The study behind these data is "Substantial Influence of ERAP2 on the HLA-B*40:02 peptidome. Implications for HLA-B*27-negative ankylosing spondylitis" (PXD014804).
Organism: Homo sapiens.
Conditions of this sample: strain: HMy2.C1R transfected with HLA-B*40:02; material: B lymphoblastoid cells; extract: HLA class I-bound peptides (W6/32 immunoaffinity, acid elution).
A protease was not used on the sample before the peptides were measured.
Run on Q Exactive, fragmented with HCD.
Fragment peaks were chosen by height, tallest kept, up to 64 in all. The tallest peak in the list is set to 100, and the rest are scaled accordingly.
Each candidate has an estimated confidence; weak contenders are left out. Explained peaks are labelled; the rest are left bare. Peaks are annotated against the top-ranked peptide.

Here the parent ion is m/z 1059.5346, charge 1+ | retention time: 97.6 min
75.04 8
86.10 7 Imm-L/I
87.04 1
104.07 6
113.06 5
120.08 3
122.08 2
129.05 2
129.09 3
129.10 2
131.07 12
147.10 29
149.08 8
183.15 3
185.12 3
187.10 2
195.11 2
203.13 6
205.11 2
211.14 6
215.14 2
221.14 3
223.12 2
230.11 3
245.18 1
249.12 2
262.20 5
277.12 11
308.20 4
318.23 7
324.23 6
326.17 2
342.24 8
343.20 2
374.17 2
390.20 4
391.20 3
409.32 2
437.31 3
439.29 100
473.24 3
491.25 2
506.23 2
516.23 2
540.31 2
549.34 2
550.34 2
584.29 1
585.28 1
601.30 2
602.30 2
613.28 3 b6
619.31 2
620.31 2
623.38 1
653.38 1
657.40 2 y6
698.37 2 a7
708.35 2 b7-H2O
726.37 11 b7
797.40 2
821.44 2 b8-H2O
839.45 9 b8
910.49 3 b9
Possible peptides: {"GETDPLLIAM": "90%"}
Mods: none; Elemental formula: C46H78N10O16S; Theoretical neutral mass: 1058.5318 Da; Precursor error: -4.2 ppm; Matched intensity: 12%; Bonds covered: 5 of 9; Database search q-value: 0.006; Protein match: DNA-directed RNA polymerases I, II, and III subunit RPABC2 (POLR2F, P61218); Protein positions: 85-94; Taxon: Homo sapiens; Neutral mass: 1058.527 Da; Order not shown by the fragments: G1-D4, P5-L6